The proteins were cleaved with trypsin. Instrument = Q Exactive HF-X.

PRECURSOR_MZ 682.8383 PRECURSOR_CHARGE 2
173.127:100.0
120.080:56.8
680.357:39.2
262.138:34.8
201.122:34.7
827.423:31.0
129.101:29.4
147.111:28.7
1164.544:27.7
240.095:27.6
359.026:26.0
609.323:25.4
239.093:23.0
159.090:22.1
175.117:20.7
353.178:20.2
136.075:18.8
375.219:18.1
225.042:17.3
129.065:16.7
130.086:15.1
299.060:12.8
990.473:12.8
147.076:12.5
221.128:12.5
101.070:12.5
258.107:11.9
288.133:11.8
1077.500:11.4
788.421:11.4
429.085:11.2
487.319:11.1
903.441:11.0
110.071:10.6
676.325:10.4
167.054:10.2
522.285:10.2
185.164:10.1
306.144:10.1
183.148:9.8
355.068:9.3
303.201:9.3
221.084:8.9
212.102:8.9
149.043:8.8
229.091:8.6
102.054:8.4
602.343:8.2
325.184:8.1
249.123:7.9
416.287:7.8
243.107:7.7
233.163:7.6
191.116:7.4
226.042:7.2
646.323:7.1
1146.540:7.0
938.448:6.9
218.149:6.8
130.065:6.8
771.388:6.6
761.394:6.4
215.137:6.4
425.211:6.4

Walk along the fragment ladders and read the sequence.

Neutral precursor mass: 1363.662 Da, from m/z 682.8383 at charge 2+.

y fragments, read from the C-terminus, starting with one water and one proton (19.018):
y1 147.111: +128.093 = K
y? 303.201: +156.090 = tentatively R, or G + V, order unknown
y? 416.287: +113.086 = L/I
y? 487.319: +71.032 = A
y? 602.343: +115.024 = D
y? 788.421: +186.078 = W
y? 903.441: +115.020 = D
y? 990.473: +87.032 = S
y? 1077.500: +87.027 = S
y? 1164.544: +87.044 = S
MH+ minus the last y ion: 200.13 = tentatively L/I + S, or T + V, order unknown

That gives (200.13 Da)SSSDWDAL(156.090 Da)K; these steps do not settle the rest. Mass does not tell L from I, so L stands for either.

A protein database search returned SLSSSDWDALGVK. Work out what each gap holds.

SL weighs 200.116, for the gap of 200.13.
GV weighs 156.090, for the gap of 156.090.
The peptide's calculated mass is 1363.662 Da.

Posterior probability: 0.99
Assigned peaks: y_1 +K (147.11) | y_3 +GV (303.20) | y_4 +L (416.29) | y_5 +A (487.32) | y_6 +D (602.34) | y_7 +W (788.42) | y_8 +D (903.44) | y_9 +S (990.47) | y_10 +S (1077.50) | y_11 +S (1164.54) | b_2 +SL (201.12) | y_1-18 (129.10) | y_1-17 (130.09) | y_7-17 (771.39) | y_11-18 (1146.54) | a_2 (173.13) | imm(W) (159.09)